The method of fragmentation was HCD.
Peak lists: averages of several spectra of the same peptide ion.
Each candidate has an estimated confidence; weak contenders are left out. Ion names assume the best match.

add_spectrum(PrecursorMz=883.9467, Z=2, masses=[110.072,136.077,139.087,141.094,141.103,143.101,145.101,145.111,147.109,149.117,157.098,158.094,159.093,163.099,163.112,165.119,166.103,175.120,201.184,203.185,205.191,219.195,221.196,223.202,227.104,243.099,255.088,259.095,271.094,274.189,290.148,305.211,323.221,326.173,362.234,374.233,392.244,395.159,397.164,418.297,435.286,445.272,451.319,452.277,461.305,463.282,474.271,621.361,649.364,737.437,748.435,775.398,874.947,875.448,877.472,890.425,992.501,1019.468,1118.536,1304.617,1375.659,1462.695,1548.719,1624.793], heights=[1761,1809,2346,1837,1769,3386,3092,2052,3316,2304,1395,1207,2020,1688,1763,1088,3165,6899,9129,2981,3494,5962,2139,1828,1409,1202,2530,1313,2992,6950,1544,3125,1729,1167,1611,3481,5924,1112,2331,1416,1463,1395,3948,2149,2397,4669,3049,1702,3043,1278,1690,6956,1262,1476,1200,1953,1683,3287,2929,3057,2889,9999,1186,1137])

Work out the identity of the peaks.
| m/z | ion |
|---|---|
| 175.120 | y1 +R |
| 274.189 | y2 +V |
| 474.271 | y4 +AE |
| 775.398 | y7 +ATE |
| 890.425 | y8 +D |
| 1019.468 | y9 +E |
| 1118.536 | y10 +V |
| 1304.617 | y11 +W |
| 1375.659 | y12 +A |
| 392.244 | b1 +[+304.2054]-S |
| 463.282 | b2 +A |
| 649.364 | b3 +W |
| 748.435 | b4 +V |
| 877.472 | b5 +E |
| 992.501 | b6 +D |
| 158.094 | y1-NH3 |
| 445.272 | b2-H2O |
| 435.286 | a2 |
| 621.361 | a3 |
| 874.947 | parent-H2O 2+ |
| 875.448 | parent-NH3 2+ |
| 159.093 | imm W |
| 305.211 | whole tag |

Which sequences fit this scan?
[+304.2054]-SAWVEDATEAEVR (99%)

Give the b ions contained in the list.
b1, b2, b3, b4, b5 and b6.